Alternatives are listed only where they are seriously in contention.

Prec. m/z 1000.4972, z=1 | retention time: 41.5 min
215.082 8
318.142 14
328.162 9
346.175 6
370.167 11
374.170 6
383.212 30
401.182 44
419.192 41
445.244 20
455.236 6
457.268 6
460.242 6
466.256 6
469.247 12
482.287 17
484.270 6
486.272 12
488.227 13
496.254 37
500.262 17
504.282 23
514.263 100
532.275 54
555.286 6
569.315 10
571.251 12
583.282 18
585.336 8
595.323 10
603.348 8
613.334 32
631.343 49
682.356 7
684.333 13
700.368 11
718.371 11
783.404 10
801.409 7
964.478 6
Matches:
#1 SVMTLVSTY (confidence 0.99)
Modified residues: none; Molecular formula: C44H73N9O15S; Monoisotopic mass: 999.4947 Da; Bonds covered: 5 of 8
Annotation: 318.142 (b3), 328.162 (int MTL-H2O), 346.175 (int MTL), 370.167 (y3), 401.182 (b4-H2O), 419.192 (b4), 445.244 (int VMTL), 504.282 (a5), 514.263 (b5-H2O), 532.275 (b5), 603.348 (a6), 613.334 (b6-H2O), 631.343 (b6), 700.368 (b7-H2O), 718.371 (b7), 801.409 (b8-H2O)

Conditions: Sample origin: Homo sapiens. Sample details: material: pleural effusion cells; clinical group: epithelioid malignant pleural mesothelioma; extract: HLA class I peptides (W6/32 immunoprecipitation). The analysis was done without digesting the sample with a protease. The instrument was Bruker Daltonics timsTOF series.